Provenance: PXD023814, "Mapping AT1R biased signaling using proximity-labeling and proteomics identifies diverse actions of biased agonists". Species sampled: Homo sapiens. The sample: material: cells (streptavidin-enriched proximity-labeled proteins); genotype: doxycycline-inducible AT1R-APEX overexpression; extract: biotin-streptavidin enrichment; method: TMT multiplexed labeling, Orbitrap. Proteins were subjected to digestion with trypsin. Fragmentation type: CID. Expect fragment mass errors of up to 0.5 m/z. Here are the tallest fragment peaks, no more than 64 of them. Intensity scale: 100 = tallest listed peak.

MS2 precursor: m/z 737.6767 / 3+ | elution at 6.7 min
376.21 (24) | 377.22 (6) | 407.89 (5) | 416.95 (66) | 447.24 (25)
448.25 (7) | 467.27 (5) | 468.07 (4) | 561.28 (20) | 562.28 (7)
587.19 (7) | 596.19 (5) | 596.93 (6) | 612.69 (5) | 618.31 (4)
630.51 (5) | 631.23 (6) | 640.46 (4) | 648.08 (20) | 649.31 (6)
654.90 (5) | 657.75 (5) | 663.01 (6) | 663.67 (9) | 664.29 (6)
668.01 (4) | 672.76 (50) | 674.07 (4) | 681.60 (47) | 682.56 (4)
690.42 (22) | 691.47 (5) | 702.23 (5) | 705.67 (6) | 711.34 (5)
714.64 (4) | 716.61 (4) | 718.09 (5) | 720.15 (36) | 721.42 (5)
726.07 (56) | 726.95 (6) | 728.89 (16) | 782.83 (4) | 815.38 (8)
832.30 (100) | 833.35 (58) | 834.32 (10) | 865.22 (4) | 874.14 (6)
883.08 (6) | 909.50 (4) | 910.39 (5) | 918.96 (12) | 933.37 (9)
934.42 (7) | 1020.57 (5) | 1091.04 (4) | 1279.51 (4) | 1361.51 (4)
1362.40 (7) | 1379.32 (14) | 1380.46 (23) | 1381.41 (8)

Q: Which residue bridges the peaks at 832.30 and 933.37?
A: Gap 101.07: threonine (T), residue mass 101.05.

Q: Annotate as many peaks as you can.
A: 376.21 [y1], 377.22 [y1 iso1], 416.95 [y6++], 447.24 [y2], 448.25 [y2 iso1], 561.28 [y3 or y9++], 596.19 [b11++], 618.31 [y10++], 648.08 [y4], 681.60 [b13-H2O++ or b13-NH3++], 690.42 [b13++], 726.07 [y12++], 815.38 [y6-NH3], 832.30 [y6], 833.35 [y6 iso1], 933.37 [y7], 934.42 [y7 iso1], 1020.57 [y8], 1379.32 [b13]

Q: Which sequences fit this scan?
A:
- TEHMSSSSENTSTPSSNAK(tmt)	99%

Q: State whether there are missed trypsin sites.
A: No missed cleavages.

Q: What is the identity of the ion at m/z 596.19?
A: Peak at m/z 596.19, assigned b11++: the first 11 residues (TEHMSSSSENT), charge 2+.

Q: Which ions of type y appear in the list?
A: y1, y2, y4, y6, y7, y8, y10 and y12.

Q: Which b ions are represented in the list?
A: b11 and b13.